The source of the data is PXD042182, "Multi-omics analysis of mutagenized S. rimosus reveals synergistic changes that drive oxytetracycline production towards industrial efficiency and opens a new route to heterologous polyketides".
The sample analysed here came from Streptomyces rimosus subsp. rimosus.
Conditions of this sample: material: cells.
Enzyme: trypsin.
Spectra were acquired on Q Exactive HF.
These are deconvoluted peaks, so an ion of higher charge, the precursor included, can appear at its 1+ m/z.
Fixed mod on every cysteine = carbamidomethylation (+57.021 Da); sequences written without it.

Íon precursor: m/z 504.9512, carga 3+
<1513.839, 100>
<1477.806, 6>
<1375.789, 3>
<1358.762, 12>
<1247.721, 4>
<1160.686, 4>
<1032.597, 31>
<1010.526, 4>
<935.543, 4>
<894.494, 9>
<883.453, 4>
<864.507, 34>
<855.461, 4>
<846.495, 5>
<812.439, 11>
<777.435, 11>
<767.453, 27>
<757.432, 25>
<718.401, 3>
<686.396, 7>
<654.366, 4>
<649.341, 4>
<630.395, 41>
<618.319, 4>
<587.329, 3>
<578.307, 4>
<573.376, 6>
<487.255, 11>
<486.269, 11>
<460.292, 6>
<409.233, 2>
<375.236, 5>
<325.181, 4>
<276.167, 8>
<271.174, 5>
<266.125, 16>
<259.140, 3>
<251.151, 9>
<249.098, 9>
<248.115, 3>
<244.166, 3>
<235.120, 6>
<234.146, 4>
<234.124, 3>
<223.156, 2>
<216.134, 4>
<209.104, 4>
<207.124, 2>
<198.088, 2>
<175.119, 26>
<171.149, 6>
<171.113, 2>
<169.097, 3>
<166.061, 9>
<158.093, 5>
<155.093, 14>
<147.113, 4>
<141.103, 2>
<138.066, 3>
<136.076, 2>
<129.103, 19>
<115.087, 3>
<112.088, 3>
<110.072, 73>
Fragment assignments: y1 = 175.119; y2 = 276.167; y4 = 460.292; y5 = 573.376; y6 = 630.395; y7 = 767.453; y8 = 864.507; y9 = 935.543; y10 = 1032.597; y11 = 1160.686; y12 = 1247.721; y13 = 1375.789; b2 = 266.125; b5 = 578.307; b6 = 649.341; b8 = 883.453; y1-NH3 = 158.093; y2-NH3 = 259.140; y8-H2O = 846.495; y13-NH3 = 1358.762; b2-H2O = 248.115; b2-NH3 = 249.098; a8 = 855.461; internal PA-CO = 141.103; internal PA = 169.097; internal GL = 171.113; internal PH-CO = 207.124; internal SK = 216.134; internal PH = 235.120; H immonium = 110.072; R-NH3 immonium = 112.088
Candidate peptides:
1) HQSKPAPHGLALTR - 99%
PTMs: none
Chemical formula: C66H109N23O18
Calculated mass: 1511.8321 Da
Error: -0.2 ppm
Intensity explained: 53%
Cleavages seen: 12 of 13
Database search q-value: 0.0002
From protein: Transketolase (tkt, A0ABY3Z9W4)
Protein's organism: Streptomyces rimosus